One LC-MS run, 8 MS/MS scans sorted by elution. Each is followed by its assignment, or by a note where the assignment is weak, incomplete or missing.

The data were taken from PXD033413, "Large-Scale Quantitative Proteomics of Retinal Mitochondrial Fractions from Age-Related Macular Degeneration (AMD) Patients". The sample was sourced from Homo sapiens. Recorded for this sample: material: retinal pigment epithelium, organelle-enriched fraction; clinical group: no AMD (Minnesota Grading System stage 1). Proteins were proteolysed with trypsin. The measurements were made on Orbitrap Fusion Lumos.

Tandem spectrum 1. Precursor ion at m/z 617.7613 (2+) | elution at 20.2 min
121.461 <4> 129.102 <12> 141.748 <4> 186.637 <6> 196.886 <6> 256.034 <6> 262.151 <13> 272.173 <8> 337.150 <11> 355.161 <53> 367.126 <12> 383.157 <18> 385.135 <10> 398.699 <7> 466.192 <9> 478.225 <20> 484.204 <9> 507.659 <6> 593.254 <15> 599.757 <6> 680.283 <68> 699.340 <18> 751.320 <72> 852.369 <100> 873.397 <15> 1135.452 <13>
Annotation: y2+ +SR = 262.151; y4+ +SE = 478.225; y5+ +D = 593.254; y6+ +S = 680.283; y7+ +A = 751.320; y8+ +T = 852.369; y11+ +D(-h2o)GE = 1135.452; b4+ = 383.157; b5+ +T = 484.204; b5-H2O+ = 466.192; a4+ = 355.161; int D(-h2o)GET = 385.135
Peptide matches:
1. VD(-h2o)GETASDSESR (prob. 70%)
2. VDGE(-h2o)TASDSESR (prob. 15%)
Same sequence; the site is what is uncertain.
Protein: Phosphatidate cytidylyltransferase 2 (CDS2, O95674)

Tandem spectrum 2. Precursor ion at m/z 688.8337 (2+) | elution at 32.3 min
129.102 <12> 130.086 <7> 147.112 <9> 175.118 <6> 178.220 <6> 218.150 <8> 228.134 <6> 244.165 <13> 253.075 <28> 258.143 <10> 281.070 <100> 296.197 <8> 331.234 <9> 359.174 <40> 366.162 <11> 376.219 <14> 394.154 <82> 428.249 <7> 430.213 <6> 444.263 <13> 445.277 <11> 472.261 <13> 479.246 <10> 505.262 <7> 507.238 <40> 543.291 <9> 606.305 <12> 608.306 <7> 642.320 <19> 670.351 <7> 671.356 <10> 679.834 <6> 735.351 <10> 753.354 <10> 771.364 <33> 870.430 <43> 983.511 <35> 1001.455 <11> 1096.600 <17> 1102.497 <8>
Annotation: y1+ +K = 147.112; y3+ +TQ = 376.219; y4+ +E = 505.262; y5+ +H = 642.320; y6+ +E = 771.364; y7+ +V = 870.430; y8+ +L = 983.511; y9+ +L = 1096.600; b2+ +C(pyrocam)H = 281.070; b3+ +L = 394.154; b4+ +L = 507.238; b5+ +V = 606.305; b6+ +E = 735.351; b8+ +HE = 1001.455; b9+ +T = 1102.497; y1-H2O+ = 129.102; y1-NH3+ = 130.086; y2-NH3+ = 258.143; y6-H2O+ = 753.354; b6-H2O++ = 359.174; a2+ = 253.075; a3+ = 366.162; a4+ = 479.246; precursor-H2O++ = 679.834
Peptide matches:
1. C(pyrocam)HLLVEHETQK (prob. 75%)

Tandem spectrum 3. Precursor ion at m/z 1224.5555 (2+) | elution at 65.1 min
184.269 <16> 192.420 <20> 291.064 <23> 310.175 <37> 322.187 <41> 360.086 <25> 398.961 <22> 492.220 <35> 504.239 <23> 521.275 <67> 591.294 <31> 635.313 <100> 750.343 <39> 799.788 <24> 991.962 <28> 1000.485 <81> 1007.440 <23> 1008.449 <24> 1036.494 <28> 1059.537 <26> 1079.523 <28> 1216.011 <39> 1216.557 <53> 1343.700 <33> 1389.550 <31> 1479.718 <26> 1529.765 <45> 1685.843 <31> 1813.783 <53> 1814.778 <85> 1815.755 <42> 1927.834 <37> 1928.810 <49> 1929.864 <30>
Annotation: none
Peptide matches: unassigned

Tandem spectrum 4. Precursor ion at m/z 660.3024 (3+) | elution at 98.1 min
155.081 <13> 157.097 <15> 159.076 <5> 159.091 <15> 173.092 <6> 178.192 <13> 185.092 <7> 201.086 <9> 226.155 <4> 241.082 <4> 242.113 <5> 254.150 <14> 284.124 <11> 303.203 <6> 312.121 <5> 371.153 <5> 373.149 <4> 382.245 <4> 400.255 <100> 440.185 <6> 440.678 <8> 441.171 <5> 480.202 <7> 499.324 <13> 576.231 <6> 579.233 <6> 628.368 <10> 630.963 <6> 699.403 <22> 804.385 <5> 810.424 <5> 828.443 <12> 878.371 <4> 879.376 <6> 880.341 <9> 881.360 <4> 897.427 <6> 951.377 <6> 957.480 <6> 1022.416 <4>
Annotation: y3+ +GVK = 303.203; y4+ +P = 400.255; y5+ +V = 499.324; y6+ +E = 628.368; y7+ +A = 699.403; y8+ +E = 828.443; y9+ +E = 957.480; b2+ +SP = 185.092; b3+ +G = 242.113; b6+ +E(al)LA = 579.233; b8+ +WD = 880.341; b9+ +A = 951.377; b10+ +A = 1022.416; y4-H2O+ = 382.245; a2+ = 157.097; int PG = 155.081; int AE-CO = 173.092; int AE = 201.086; int VPG = 254.150; int AWD = 373.149; imm. W = 159.091
Peptide matches:
1. SPGELAWDAAEEAEVPGVK plus an aluminium ion in place of three protons (+23.958 Da), site not determined (prob. 90%)
Protein: Chloride intracellular channel protein 6 (CLIC6, Q96NY7)

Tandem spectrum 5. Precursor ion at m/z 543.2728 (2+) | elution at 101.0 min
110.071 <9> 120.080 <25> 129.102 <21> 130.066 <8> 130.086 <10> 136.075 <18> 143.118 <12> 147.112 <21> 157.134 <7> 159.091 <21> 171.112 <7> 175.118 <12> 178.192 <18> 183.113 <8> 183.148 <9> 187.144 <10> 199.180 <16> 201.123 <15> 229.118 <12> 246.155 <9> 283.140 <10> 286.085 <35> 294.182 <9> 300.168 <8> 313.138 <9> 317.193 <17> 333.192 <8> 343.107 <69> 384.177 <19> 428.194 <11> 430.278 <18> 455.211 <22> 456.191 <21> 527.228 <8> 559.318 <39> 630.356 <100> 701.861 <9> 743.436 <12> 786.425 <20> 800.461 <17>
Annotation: y1+ +R = 175.118; y2+ +A = 246.155; y3+ +A = 317.193; y4+ +L = 430.278; y5+ +E = 559.318; y6+ +A = 630.356; y7+ +L = 743.436; y8+ +G = 800.461; b3+ +C(pyrocam)AA = 286.085; b4+ +G = 343.107; b5+ +L = 456.191; b6+ +A = 527.228; y3-NH3+ = 300.168; a5+ = 428.194; int GL-CO = 143.118; int GL = 171.112
Peptide matches:
1. C(pyrocam)AAGLAELAAR (prob. 70%)

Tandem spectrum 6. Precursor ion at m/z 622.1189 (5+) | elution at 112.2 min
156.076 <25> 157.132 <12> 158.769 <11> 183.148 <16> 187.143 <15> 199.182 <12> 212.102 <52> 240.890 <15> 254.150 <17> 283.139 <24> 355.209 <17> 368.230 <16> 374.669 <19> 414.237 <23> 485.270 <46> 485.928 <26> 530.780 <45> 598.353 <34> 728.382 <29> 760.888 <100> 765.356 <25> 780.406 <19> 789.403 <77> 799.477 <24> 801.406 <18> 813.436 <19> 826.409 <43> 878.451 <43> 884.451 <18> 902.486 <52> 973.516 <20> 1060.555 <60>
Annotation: y3+ +AHK = 355.209; y7+ = 789.403; y8+ +L = 902.486; y9+ +A = 973.516; y10+ +S = 1060.555; y10++ = 530.780; y14++ = 728.382; y14+++ = 485.928; b4+ = 414.237; b5+ +A = 485.270; b6+ +L = 598.353; b8+ +TN = 813.436; b15++ = 760.888; b16++ +M = 826.409; int PN = 212.102; int PNA = 283.139
Peptide matches:
1. KVADALTNAVAHVDDMPNALSALSD(-h2o)LHAHK (prob. 25%)
2. KVADALTNAVAHVDDMPNALSALS(-h2o)DLHAHK (prob. 10%)
Same sequence; the site is what is uncertain.

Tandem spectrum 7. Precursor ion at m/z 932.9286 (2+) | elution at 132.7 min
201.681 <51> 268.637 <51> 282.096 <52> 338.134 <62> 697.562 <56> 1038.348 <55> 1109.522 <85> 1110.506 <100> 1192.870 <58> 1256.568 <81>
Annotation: y3+ +FGD = 338.134; b10+ = 1109.522; b11+ +F = 1256.568
Peptide matches:
1. VANILHDDC(cam)AFLSAFGD (prob. 60%)

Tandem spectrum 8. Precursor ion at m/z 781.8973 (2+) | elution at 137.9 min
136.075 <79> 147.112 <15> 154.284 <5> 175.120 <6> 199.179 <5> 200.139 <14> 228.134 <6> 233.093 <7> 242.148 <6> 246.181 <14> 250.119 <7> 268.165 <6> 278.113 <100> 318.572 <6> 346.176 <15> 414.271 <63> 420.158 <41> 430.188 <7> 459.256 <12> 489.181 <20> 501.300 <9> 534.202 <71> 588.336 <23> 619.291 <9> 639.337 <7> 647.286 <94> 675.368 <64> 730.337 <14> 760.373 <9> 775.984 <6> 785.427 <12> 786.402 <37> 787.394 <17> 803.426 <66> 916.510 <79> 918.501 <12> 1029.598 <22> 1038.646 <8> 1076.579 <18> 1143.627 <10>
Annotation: y1+ +K = 147.112; y2+ +V = 246.181; y4+ +PA = 414.271; y5+ +S = 501.300; y6+ +S = 588.336; y7+ +S = 675.368; y8+ +Q = 803.426; y9+ +L = 916.510; y10+ +L = 1029.598; y11+ +N = 1143.627; b3+ +C(pyrocam)IY = 420.158; b4+ +N = 534.202; b5+ +L = 647.286; b6+ +L = 760.373; y8-NH3+ = 786.402; a5+ = 619.291; int NL-CO = 200.139; int NL = 228.134; int LQ = 242.148; int YN-CO = 250.119; int PAV = 268.165; int YN = 278.113; imm. Y = 136.075
Peptide matches:
1. C(pyrocam)IYNLLQSSSPAVK (prob. 70%)